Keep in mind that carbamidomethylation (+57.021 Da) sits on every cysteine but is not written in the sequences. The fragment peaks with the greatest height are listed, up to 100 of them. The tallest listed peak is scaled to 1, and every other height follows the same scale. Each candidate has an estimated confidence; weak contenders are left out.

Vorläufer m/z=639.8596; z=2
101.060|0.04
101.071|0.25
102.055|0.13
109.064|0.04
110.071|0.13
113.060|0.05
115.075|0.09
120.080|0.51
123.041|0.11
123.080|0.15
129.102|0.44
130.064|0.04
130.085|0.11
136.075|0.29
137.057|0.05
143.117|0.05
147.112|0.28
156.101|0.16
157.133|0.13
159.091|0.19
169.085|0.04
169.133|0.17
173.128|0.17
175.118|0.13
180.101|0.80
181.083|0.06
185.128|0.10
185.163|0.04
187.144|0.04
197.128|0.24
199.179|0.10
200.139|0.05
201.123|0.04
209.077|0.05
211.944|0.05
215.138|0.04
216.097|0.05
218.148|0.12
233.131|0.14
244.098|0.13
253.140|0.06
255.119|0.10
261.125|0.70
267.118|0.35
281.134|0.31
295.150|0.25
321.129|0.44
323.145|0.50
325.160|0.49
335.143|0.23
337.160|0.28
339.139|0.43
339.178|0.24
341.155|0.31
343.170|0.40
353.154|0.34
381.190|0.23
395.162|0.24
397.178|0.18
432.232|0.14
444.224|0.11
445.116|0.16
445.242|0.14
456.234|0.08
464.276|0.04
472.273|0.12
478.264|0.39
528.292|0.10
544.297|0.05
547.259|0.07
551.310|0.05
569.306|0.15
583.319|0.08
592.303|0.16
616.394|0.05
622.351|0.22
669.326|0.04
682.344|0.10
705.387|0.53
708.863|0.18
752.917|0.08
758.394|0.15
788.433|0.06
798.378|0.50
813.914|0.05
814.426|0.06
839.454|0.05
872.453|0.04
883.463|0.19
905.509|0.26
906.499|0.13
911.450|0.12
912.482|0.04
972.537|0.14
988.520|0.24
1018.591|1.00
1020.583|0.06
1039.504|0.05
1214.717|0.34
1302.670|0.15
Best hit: IM[+15.9949]LK[+72.0211]LNPYAK
Match confidence: moderate
Measured neutral mass: 1277.705 Da
Fragment ions: 129.102 y1-H2O, 130.085 y1-NH3, 136.075 imm Y, 147.112 y1, 197.128 b2-CH4SO, 200.139 y2-H2O, 201.123 y2-NH3, 218.148 y2, 233.131 a2, 261.125 b2, 478.264 y4, 583.319 y9^2+, 592.303 y5, 705.387 y6, 905.509 y7, 1018.591 y8

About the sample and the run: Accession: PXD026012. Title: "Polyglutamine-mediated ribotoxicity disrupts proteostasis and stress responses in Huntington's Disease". The study covers Homo sapiens and Mus musculus. The sample: method: HCD, Orbitrap MS/MS peak list (MaxQuant). Proteins were cut into peptides with trypsin. Fragment m/z values are singly charged equivalents where a charge could be assigned, and as recorded otherwise.